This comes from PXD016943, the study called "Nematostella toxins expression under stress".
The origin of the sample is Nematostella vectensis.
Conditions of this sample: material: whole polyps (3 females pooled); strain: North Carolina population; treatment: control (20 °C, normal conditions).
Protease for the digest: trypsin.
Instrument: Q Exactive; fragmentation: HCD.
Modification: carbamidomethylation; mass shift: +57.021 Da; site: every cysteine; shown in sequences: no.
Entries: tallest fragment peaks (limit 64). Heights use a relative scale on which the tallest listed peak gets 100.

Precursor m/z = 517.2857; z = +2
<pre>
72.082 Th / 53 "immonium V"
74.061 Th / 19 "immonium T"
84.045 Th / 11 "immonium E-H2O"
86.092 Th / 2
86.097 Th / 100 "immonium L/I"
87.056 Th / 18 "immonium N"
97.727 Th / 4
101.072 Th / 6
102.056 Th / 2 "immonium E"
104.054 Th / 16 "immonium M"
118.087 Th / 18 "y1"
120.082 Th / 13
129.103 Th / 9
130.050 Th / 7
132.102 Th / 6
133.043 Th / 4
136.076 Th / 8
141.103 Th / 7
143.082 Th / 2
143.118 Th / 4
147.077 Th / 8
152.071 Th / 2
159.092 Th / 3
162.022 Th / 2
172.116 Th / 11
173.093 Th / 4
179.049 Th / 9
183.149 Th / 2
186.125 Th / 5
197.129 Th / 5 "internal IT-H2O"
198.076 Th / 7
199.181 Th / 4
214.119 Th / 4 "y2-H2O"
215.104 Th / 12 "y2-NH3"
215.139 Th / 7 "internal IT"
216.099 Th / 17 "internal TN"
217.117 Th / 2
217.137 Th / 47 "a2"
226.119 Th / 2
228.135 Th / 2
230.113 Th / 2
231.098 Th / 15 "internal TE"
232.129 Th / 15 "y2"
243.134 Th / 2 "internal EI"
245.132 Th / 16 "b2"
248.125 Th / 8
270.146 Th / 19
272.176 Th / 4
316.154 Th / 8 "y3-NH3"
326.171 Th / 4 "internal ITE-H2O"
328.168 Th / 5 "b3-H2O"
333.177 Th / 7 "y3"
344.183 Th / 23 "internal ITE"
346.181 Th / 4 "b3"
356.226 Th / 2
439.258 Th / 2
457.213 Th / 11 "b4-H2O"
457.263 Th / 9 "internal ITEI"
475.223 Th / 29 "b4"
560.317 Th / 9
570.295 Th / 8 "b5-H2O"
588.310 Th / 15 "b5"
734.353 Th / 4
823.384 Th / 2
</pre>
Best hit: MITEIITNV (very high)
Mods: none
Intensity explained: 73%
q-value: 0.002
Organism: Nematostella vectensis
Termini: one end was not made by the enzyme